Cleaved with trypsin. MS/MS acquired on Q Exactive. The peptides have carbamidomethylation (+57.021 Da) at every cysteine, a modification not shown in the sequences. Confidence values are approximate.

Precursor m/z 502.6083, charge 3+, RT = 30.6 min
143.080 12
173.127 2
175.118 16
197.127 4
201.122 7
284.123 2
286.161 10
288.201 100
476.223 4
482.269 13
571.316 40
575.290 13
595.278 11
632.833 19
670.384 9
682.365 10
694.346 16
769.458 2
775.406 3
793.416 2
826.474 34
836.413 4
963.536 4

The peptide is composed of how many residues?
It contains 15 residues.

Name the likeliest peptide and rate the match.
AAVTEAHGVVPADIR
Match probability: 99%

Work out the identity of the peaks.
175.12 -> y1; 288.20 -> y2; 571.32 -> y5; 286.16 -> y5 2+; 670.38 -> y6; 769.46 -> y7; 826.47 -> y8; 963.54 -> y9; 482.27 -> y9 2+; 632.83 -> y12 2+; 682.37 -> y13 2+; 143.08 -> b2; 836.41 -> b9; 173.13 -> internal-VT-CO; 197.13 -> internal-VP; 201.12 -> internal-VT; 284.12 -> internal-PAD

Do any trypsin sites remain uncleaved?
The peptide contains none.

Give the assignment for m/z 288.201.
The peak at m/z 288.201 is y2: the last 2 residues (IR), charge 1+.

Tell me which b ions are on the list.
b2 and b9.